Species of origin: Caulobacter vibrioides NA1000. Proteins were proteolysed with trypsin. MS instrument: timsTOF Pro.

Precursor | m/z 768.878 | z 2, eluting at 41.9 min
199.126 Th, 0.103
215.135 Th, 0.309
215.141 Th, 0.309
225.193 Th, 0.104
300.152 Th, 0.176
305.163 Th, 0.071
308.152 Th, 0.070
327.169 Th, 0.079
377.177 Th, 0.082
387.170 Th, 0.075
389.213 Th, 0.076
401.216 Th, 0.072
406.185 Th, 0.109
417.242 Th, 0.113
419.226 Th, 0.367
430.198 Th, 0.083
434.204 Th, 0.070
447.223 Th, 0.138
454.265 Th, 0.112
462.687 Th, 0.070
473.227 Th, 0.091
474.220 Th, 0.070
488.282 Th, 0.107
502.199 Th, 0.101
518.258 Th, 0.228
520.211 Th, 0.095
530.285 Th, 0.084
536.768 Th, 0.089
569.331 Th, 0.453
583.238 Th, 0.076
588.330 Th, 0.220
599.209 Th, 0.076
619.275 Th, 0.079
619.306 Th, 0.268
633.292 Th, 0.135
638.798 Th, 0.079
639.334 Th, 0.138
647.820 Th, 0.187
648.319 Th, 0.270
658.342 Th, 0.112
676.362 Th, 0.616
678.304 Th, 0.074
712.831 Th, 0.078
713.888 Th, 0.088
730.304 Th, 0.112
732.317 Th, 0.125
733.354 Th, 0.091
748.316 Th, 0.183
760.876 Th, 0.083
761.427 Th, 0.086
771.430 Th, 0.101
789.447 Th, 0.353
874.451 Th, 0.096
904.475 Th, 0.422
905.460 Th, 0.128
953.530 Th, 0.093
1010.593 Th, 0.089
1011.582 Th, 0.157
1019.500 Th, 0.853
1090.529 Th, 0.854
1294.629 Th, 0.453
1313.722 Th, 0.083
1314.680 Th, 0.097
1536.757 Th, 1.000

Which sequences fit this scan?
LEGFADDLSTAIQ[Deamidated]R - 95%

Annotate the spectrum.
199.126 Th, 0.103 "?"
215.135 Th, 0.309 "?"
215.141 Th, 0.309 "a2"
225.193 Th, 0.104 "?"
300.152 Th, 0.176 "b3"
305.163 Th, 0.071 "?"
308.152 Th, 0.070 "?"
327.169 Th, 0.079 "?"
377.177 Th, 0.082 "?"
387.170 Th, 0.075 "?"
389.213 Th, 0.076 "?"
401.216 Th, 0.072 "?"
406.185 Th, 0.109 "?"
417.242 Th, 0.113 "y3"
419.226 Th, 0.367 "a4"
430.198 Th, 0.083 "?"
434.204 Th, 0.070 "?"
447.223 Th, 0.138 "b4"
454.265 Th, 0.112 "?"
462.687 Th, 0.070 "?"
473.227 Th, 0.091 "?"
474.220 Th, 0.070 "?"
488.282 Th, 0.107 "y4"
502.199 Th, 0.101 "?"
518.258 Th, 0.228 "b5"
520.211 Th, 0.095 "?"
530.285 Th, 0.084 "?"
536.768 Th, 0.089 "y10-H2O^2"
569.331 Th, 0.453 "?"
583.238 Th, 0.076 "?"
588.330 Th, 0.220 "?"
599.209 Th, 0.076 "?"
619.275 Th, 0.079 "?"
619.306 Th, 0.268 "y11^2"
633.292 Th, 0.135 "b6"
638.798 Th, 0.079 "?"
639.334 Th, 0.138 "?"
647.820 Th, 0.187 "y12^2"
648.319 Th, 0.270 "y12^2 13C"
658.342 Th, 0.112 "?"
676.362 Th, 0.616 "y6"
678.304 Th, 0.074 "?"
712.831 Th, 0.078 "?"
713.888 Th, 0.088 "?"
730.304 Th, 0.112 "b7-H2O"
732.317 Th, 0.125 "?"
733.354 Th, 0.091 "?"
748.316 Th, 0.183 "b7"
760.876 Th, 0.083 "?"
761.427 Th, 0.086 "?"
771.430 Th, 0.101 "y7-H2O"
789.447 Th, 0.353 "y7"
874.451 Th, 0.096 "?"
904.475 Th, 0.422 "y8"
905.460 Th, 0.128 "?"
953.530 Th, 0.093 "?"
1010.593 Th, 0.089 "?"
1011.582 Th, 0.157 "?"
1019.500 Th, 0.853 "y9"
1090.529 Th, 0.854 "y10"
1294.629 Th, 0.453 "y12"
1313.722 Th, 0.083 "?"
1314.680 Th, 0.097 "?"
1536.757 Th, 1.000 "p"

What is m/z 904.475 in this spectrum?
The annotation at m/z 904.475 is y8, which stands for the last 8 residues (DLSTAIQR), charge 1+.

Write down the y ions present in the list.
y3, y4, y6, y7, y8, y9, y10, y11 and y12.

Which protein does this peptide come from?
TolQ protein (tolQ, A0A0H3CBC4), residues 213 to 226.